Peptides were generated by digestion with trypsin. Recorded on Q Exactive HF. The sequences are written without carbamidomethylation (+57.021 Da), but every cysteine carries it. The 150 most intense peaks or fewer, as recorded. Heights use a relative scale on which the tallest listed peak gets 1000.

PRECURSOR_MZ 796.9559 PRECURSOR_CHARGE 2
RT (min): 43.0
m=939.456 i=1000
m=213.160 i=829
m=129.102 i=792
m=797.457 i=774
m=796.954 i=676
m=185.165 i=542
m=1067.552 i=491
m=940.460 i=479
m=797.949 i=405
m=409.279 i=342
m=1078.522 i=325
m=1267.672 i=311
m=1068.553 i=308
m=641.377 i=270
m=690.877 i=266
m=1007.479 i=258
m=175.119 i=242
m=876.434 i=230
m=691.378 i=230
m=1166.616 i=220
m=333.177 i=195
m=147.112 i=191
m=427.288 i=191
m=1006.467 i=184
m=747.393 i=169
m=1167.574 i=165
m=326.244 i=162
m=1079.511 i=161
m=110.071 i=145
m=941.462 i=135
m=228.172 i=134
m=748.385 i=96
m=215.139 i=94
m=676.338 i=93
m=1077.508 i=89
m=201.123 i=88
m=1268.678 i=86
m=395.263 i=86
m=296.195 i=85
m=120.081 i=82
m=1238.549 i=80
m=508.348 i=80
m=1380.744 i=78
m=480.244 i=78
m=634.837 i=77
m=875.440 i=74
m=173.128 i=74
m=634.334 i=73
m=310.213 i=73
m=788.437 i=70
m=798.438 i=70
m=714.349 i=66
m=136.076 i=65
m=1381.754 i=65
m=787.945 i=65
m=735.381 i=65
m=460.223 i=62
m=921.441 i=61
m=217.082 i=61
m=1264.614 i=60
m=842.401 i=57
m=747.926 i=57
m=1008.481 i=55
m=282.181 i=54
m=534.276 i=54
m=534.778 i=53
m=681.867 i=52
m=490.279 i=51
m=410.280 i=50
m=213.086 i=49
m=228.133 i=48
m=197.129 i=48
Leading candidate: unknown
Measured neutral mass: 1591.897 Da